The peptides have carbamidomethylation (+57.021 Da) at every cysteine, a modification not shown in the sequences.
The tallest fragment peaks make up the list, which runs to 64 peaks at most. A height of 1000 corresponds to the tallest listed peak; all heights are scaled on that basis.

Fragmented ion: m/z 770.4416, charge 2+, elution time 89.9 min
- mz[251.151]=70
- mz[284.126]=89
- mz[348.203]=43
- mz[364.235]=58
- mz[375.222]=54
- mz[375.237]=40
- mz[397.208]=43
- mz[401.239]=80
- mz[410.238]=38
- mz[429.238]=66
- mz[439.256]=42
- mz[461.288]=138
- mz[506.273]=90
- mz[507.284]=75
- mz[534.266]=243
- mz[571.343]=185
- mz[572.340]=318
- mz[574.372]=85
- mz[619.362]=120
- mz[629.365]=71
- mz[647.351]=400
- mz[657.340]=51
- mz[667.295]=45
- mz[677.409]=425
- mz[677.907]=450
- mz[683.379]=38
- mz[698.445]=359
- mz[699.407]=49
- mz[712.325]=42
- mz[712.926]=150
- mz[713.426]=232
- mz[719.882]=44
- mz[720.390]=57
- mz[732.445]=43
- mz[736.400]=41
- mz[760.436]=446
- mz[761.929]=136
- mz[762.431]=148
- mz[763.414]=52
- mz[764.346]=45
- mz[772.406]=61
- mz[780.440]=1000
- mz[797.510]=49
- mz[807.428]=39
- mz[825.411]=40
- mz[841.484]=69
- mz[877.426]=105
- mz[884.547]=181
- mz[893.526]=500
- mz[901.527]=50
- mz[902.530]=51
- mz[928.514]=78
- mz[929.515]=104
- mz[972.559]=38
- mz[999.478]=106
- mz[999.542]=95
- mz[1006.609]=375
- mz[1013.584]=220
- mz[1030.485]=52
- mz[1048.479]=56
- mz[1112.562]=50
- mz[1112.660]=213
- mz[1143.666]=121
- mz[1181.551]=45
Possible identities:
1. DAPLHLIPTLFFR, probability 0.50
2. DAPLHIIPTLFFR, probability 0.50
Measured neutral mass: 1538.869 Da
Annotation under the best match: int. LH 251.151 | b3 284.126 | int. PLH 348.203 | int. LHL 364.235 | b4 397.208 | int. PLHL 461.288 | a5 506.273 | b5 534.266 | y9 2+ 572.340 | int. PLHLI 574.372 | b6 647.351 | y11 2+ 677.409 | y11 2+ isotope 677.907 | y5 683.379 | y12 2+ 712.926 | y12 2+ isotope 713.426 | a7 732.445 | b7 760.436 | prec-NH3 2+ 761.929 | y6-H2O 762.431 | y6-NH3 763.414 | y6 780.440 | y7 893.526 | y8 1006.609 | y9 1143.666

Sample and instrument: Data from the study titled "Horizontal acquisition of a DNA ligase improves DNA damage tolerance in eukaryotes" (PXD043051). Sample: Adineta vaga. Conditions of this sample: material: whole animal soluble protein extract. Enzymatic digestion was performed using trypsin. What were the spectra measured on? timsTOF Pro.